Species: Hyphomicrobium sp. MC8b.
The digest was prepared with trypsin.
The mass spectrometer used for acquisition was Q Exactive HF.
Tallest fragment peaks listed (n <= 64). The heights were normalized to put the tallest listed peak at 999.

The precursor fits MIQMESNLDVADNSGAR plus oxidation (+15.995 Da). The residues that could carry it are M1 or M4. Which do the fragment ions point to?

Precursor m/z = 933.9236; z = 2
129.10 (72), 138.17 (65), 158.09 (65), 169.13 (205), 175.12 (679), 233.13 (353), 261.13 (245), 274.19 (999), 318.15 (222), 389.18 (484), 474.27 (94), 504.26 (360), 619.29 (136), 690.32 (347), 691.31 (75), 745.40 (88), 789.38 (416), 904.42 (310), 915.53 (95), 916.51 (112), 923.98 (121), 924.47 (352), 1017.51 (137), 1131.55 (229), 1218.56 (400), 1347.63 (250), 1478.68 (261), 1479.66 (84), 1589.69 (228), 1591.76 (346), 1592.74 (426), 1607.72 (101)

Site = M1; peptide = M(ox)IQMESNLDVADNSGAR. The signal assigned to b2 at 261.13, b3 at 389.18 and y14 at 1478.68 is compatible with M1 and not with M4.

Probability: 99%
Fragment ions: 158.09 (y1-NH3), 175.12 (y1), 233.13 (a2), 261.13 (b2), 389.18 (b3), 504.26 (y5), 619.29 (y6), 690.32 (y7), 789.38 (y8), 904.42 (y9), 1017.51 (y10), 1131.55 (y11), 1218.56 (y12), 1347.63 (y13), 1478.68 (y14), 1589.69 (y15-NH3)